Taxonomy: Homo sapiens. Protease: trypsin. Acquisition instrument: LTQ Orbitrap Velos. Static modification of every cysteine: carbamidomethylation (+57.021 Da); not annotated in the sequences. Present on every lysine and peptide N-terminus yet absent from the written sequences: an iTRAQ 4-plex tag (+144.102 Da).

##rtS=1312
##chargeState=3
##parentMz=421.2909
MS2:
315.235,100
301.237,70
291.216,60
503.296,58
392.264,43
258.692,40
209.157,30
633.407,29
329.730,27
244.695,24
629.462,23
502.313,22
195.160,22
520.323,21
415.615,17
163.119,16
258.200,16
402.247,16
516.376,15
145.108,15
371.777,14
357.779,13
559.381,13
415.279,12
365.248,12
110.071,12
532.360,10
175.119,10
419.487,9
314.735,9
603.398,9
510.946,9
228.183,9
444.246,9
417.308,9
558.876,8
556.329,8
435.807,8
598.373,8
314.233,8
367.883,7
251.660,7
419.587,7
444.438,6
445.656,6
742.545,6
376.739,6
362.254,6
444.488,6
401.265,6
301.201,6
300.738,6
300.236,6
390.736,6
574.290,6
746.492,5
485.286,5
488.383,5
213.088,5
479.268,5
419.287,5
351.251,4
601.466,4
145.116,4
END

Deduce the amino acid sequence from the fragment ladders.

Since the precursor at m/z 421.2909 has charge 3+, its neutral mass is 1260.851 Da.

y series, read from the C-terminus, starting from water plus a proton (19.018):
y1 291.216: +272.198 = K(+144.10)
y2 392.264: +101.048 = T
y3 520.323: +128.059 = Q
y4 633.407: +113.084 = L/I
y5 746.492: +113.085 = L/I
From the last y ion to the intact peptide (MH+): 515.37 = a gap (could be K(+144.10) + V, after taking off the terminal +144.10, in either order)

The b series goes from the N-terminus, and its starting value is a proton (1.007):
b1 417.308: +416.301 = K(+144.10) with the terminal +144.10
b2 516.376: +99.068 = V
b3 629.462: +113.086 = L/I
b4 742.545: +113.083 = L/I
Taking water and the last b ion from MH+ leaves 501.30 = a gap that this step does not resolve

It matches KVLIQTK, which is 1260.849 Da by calculation. The mass differences alone cannot distinguish L from I.

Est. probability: 99%
Annotated peaks: 315.24 b_3^2; 291.22 y_1; 503.30 y_3-17; 392.26 y_2; 258.69 b_2^2; 209.16 b_1^2; 633.41 y_4; 629.46 b_3; 502.31 y_3-18; 520.32 y_3; 415.62 p-17^3; 516.38 b_2; 371.78 b_4^2; 417.31 b_1; 435.81 b_5^2; 251.66 y_3-18^2; 742.55 b_4; 746.49 y_5; 488.38 a_2; 601.47 a_3